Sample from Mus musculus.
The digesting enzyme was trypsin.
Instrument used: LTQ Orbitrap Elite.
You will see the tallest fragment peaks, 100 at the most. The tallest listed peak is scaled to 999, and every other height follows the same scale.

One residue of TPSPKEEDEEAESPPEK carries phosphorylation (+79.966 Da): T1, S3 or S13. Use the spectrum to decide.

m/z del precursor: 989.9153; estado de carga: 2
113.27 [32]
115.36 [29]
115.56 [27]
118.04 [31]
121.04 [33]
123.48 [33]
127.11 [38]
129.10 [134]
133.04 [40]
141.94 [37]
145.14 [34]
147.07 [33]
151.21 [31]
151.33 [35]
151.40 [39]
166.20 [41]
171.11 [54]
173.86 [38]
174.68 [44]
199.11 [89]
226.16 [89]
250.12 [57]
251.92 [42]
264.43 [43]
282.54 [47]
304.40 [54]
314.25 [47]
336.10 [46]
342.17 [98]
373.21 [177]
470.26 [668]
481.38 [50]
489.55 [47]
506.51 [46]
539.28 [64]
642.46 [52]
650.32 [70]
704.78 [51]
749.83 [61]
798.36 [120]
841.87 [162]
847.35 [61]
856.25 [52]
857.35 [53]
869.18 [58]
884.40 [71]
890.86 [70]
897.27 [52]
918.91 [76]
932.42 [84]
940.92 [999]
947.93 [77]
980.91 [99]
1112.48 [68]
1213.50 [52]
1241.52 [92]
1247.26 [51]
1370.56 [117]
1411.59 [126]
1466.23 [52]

Answer: S13 (TPSPKEEDEEAES(ph)PPEK). Localization to S13 is in line with y14^2 at 847.35 and b8 at 884.40; localization to S3 is not. Agreement with b2 at 199.11, b8 at 884.40 and y15^2 at 890.86 is found for S13 but not for T1.

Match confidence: 99%
Fragment matches: 373.21 [y3], 470.26 [y4], 847.35 [y14^2], 890.86 [y15^2], 199.11 [b2], 884.40 [b8], 129.10 [y1-H2O], 539.28 [y5-H3PO4], 1112.48 [y10-H3PO4], 1241.52 [y11-H3PO4], 1370.56 [y12-H3PO4], 749.83 [y13-H3PO4^2], 798.36 [y14-H3PO4^2], 841.87 [y15-H3PO4^2], 1411.59 [b13-H3PO4], 171.11 [a2], 940.92 [precursor-H3PO4^2], 980.91 [precursor-H2O^2], 226.16 [internal-PK]